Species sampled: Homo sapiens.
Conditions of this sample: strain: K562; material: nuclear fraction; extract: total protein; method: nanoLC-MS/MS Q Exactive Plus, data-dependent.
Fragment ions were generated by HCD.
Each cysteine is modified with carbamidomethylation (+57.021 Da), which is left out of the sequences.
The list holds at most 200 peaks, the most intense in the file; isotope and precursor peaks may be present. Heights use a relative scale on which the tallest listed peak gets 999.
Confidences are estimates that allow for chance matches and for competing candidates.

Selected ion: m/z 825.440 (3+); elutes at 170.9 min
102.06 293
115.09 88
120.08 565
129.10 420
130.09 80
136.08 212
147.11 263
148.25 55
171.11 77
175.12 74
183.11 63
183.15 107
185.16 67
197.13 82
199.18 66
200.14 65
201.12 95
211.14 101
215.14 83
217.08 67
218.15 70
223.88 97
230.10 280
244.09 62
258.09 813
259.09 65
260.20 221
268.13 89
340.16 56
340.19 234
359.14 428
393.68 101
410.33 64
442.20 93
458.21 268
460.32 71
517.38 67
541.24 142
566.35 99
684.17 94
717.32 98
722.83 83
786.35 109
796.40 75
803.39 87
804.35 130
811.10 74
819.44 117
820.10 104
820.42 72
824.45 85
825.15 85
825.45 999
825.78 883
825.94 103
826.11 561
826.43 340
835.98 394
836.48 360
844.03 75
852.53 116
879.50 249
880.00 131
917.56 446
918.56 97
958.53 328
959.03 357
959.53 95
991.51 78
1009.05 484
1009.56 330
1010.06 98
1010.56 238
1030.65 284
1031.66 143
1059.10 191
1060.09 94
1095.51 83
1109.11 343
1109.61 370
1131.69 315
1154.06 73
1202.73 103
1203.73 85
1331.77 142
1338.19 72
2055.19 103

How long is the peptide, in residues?
23 residues.

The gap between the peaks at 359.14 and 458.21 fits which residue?
The residue mass of valine (V) is 99.07, which matches the gap of 99.07.

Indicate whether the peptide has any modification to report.
Nope.

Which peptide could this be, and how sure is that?
  PCTVTSASPLEEATLSELKTVLK, very high

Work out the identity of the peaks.
102.06: immonium E; 129.10: y1-H2O; 130.09: y1-NH3; 147.11: y1; 183.11: TV-H2O internal; 183.15: PL-CO internal; 197.13: TL-H2O internal; 201.12: TV internal; 211.14: PL internal; 215.14: TL internal; 217.08: SE internal; 230.10: a2; 258.09: b2; 259.09: EE internal; 260.20: y2; 340.19: PLE internal; 359.14: b3; 458.21: b4; 460.32: y4; 541.24: b5-H2O; 566.35: y10^2; 717.32: b7; 786.35: b8-H2O; 804.35: b8; 819.44: precursor-H2O^3; 835.98: y15^2; 836.48: y15^2 iso1; 879.50: y16^2; 880.00: y16^2 iso1; 917.56: y8; 918.56: y8 iso1; 958.53: y18^2; 959.03: y18^2 iso1; 959.53: y18^2 iso2; 1009.05: y19^2; 1009.56: y19^2 iso1; 1010.06: y19^2 iso2; 1030.65: y9; 1031.66: y9 iso1; 1109.11: y21^2; 1109.61: y21^2 iso1; 1131.69: y10; 1202.73: y11; 1203.73: y11 iso1; 1331.77: y12

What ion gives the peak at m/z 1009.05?
At m/z 1009.05 the ion is y19^2, which denotes the last 19 residues (TSASPLEEATLSELKTVLK), charge 2+.

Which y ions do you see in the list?
y1, y2, y4, y8, y9, y10, y11, y12, y15, y16, y18, y19 and y21.

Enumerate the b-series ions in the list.
b2, b3, b4, b7 and b8.

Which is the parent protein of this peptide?
ATP synthase peripheral stalk subunit OSCP, mitochondrial (ATP5PO, P48047), residues 140 to 162.